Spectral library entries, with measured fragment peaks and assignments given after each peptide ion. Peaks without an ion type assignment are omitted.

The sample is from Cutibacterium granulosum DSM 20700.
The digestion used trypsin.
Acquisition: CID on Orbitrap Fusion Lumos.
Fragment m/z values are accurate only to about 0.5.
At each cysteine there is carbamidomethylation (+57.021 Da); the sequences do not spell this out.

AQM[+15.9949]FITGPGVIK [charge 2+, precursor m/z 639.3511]
200.15 23 b2
260.15 24 y2
347.20 17 b3
494.23 25 b4
513.40 23 y5
539.96 35 y10++
570.34 83 y6
571.36 19 y6 iso1
607.32 56 b5
671.47 100 y7
672.48 27 y7 iso1
691.34 13 b6-NH3
708.32 28 b6
765.46 16 b7
784.59 31 y8
891.47 25 a9
931.67 42 y9
932.62 19 y9 iso1
1018.58 26 b10
1078.70 88 y10
1079.70 36 y10 iso1
1131.72 16 b11
Confidence in the match: secure, 99%

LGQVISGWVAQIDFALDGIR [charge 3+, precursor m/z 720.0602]
345.22 60 y3
460.26 93 y4
461.37 21 y4 iso1
511.38 51 b5
573.33 100 y5
598.30 22 b6
609.74 20 y11++
644.42 62 y6
659.51 23 y12++
684.49 36 b13++
743.46 21 y13-H2O++
758.00 25 b14++
791.52 41 y7
793.64 39 b15++
841.50 39 b8
842.54 21 b8 iso1
849.98 40 b16++
906.60 88 y8
936.20 29 b18++
940.59 63 b9
992.81 33 b19++
1011.48 28 b10
1019.66 28 y9
1139.81 43 b11
1140.74 20 b11 iso1
Confidence in the match: secure, 99%